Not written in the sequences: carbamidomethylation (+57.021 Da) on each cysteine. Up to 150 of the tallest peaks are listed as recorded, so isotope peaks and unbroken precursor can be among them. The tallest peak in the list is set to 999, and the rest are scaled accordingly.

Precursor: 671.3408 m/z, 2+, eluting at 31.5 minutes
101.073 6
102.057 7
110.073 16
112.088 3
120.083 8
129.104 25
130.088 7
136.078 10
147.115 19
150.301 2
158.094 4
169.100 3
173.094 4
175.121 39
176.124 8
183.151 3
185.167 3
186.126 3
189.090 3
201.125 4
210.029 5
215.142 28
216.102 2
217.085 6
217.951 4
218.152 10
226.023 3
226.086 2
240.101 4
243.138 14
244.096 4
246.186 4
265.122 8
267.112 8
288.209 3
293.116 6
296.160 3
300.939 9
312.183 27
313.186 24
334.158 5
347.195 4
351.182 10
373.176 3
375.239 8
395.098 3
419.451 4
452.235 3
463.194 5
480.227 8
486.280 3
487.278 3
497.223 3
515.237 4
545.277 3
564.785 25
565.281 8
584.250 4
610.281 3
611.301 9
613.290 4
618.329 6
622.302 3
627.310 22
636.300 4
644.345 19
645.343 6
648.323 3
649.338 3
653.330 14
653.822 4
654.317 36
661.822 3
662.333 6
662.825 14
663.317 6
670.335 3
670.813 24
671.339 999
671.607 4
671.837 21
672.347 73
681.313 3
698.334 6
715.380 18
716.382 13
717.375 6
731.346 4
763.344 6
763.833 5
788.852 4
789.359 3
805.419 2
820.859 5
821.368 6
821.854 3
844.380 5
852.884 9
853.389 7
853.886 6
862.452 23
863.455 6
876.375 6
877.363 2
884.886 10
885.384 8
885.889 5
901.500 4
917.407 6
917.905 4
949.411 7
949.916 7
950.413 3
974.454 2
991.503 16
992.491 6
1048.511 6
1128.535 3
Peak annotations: Imm-E 102.057, Imm-H 110.073, Imm-R-NH3 112.088, Imm-F 120.083, y1-NH3 158.094, y1 175.121, y1 isotope 176.124, a2 186.126, b3-NH3 334.158, b3 351.182, int GDTV 373.176, y3 375.239, b4-NH3 463.194, b4 480.227, y10++ 564.785, y11-NH3++ 613.290, y6-NH3 627.310, y6 644.345, y6 isotope 645.343, precursor-H2O++ 662.333, precursor-NH3++ 662.825, a6 670.335, precursor++ 671.339, precursor++ isotope 671.837, b6-NH3 681.313, b6 698.334, y7 715.380, y7 isotope 716.382, y8 862.452, y8 isotope 863.455, y9 991.503
Interpretation: VNHEFAPGDTVR (confident, 99%)
Formula: C58H88N18O19
Precursor error: +14.7 ppm
Intensity explained: 67%
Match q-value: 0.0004
Species: Brochothrix thermosphacta
Measured neutral mass: 1340.667 Da

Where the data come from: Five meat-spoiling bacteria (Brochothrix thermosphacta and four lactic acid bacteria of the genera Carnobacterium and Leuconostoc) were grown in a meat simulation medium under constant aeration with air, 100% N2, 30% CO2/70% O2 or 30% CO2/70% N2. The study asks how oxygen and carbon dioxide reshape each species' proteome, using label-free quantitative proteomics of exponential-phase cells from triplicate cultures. Recorded for this sample: material: bacterial cells; medium: meat simulation medium; time: exponential growth phase. The peptides result from digestion with trypsin. Instrument and fragmentation method: Q Exactive HF-X, HCD.